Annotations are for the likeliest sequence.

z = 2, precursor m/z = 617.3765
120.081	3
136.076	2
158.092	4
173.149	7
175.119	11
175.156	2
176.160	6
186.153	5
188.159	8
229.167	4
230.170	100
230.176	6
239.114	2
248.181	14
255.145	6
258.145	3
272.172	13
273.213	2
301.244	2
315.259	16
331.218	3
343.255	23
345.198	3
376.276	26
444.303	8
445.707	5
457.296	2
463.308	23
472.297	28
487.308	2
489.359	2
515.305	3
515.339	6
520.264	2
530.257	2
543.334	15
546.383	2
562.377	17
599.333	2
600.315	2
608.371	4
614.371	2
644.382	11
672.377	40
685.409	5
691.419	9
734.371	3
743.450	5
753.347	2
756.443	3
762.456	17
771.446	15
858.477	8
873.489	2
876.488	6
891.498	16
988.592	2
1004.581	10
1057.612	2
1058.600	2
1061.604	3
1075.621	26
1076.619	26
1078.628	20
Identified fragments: 376.28 is y1 +K(tmt), 463.31 is y2 +S, 562.38 is y3 +V, 691.42 is y4 +E, 762.46 is y5 +A, 891.50 is y6 +E, 343.26 is b1 +(tmt)-L, 472.30 is b2 +E, 543.33 is b3 +A, 672.38 is b4 +E, 771.45 is b5 +V, 858.48 is b6 +S, 873.49 is y6-H2O, 315.26 is a1, 444.30 is a2, 515.34 is a3, 644.38 is a4, 743.45 is a5, 608.37 is parent-H2O 2+, 230.17 is tag ion
Top hit: (tmt)-LEAEVSK(tmt) - very strong
Chemical formula: C49[13C]8H98N10[15N]2O17 | Precursor error: +0.2 ppm | Cleavages seen: 6 of 6 | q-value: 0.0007

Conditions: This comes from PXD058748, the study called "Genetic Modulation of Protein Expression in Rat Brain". Sample source (organism): Rattus norvegicus. Sample details: material: whole brain. Protease used: trypsin. The spectra come from Orbitrap Fusion, and fragmentation was by HCD.